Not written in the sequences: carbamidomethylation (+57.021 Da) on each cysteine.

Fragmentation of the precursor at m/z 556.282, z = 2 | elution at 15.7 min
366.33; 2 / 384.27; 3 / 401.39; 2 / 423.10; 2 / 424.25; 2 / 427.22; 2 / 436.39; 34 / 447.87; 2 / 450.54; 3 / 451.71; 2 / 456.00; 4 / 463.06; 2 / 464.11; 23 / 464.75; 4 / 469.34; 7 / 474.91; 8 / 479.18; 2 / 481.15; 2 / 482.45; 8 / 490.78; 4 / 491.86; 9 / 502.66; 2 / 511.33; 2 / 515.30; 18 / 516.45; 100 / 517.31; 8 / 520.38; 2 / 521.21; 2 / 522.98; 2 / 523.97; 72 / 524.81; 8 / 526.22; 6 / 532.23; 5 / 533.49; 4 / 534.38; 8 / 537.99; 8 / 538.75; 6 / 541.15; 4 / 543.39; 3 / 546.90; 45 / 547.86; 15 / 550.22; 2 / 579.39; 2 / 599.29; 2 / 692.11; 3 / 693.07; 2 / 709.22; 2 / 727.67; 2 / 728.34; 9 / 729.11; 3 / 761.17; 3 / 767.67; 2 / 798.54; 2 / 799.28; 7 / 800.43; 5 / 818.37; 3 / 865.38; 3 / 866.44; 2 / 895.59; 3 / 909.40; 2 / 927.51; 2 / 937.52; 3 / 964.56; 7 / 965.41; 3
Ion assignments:
964.56 y8+
937.52 b8+
546.90 prec-H2O++
965.41 y8+ M+1
Call: M[Oxidation]LGTDQFKR
Assignment confidence: good
Mods: oxidation on M1
Theoretical neutral mass: 1110.5492 Da
Intensity explained: 11%
Bond coverage: 2 of 8
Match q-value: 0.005

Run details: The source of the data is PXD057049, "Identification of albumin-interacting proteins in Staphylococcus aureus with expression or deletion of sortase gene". Organism(s): Staphylococcus aureus. Sample conditions: genotype: wild type; treatment: albumin bait; extract: albumin pull-down. Digestion was done with trypsin. Instrument = LTQ Orbitrap Elite; fragmentation = CID. Fragment tolerance: 0.5 m/z.